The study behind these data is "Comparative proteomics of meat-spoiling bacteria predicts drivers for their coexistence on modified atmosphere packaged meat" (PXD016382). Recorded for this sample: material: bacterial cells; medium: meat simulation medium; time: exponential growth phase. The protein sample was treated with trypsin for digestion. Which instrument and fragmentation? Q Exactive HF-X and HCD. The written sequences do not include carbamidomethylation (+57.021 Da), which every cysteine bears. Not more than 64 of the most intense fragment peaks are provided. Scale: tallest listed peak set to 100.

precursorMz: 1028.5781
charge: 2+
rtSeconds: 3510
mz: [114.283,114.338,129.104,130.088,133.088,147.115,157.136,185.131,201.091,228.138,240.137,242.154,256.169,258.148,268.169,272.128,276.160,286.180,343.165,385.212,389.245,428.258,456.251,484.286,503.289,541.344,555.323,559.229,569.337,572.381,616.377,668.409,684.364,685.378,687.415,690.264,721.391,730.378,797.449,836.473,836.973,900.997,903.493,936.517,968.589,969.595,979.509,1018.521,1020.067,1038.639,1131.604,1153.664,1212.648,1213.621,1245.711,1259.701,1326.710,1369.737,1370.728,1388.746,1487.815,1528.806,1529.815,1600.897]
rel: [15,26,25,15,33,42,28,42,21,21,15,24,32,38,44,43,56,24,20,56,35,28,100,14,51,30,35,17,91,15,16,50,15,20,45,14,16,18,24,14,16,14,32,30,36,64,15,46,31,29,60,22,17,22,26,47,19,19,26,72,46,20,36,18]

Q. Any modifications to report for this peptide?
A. Negative.

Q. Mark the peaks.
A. 147.115 [y1], 276.160 [y2], 389.245 [y3], 503.289 [y4], 616.377 [y5], 687.415 [y6], 903.493 [y8], 1018.521 [y9], 1131.604 [y10], 1259.701 [y11], 1388.746 [y12], 1487.815 [y13], 1600.897 [y14], 836.473 [y15^2], 900.997 [y16^2], 936.517 [y17^2], 185.131 [b2], 256.169 [b3], 385.212 [b4], 456.251 [b5], 569.337 [b6], 668.409 [b7], 797.449 [b8], 1038.639 [b10], 1153.664 [b11], 1369.737 [b13], 685.378 [b13^2], 129.104 [y1-H2O], 130.088 [y1-NH3], 258.148 [y2-H2O], 1370.728 [y12-H2O], 157.136 [a2], 428.258 [a5], 541.344 [a6], 1020.067 [p-NH3^2], 201.091 [internal-AE], 228.138 [internal-LN], 272.128 [internal-AEA], 836.973 [y15^2 M+1]

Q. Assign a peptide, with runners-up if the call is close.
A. AIAEALVEKLDTDALNIEK
Match confidence: 99%
Runners-up: none in contention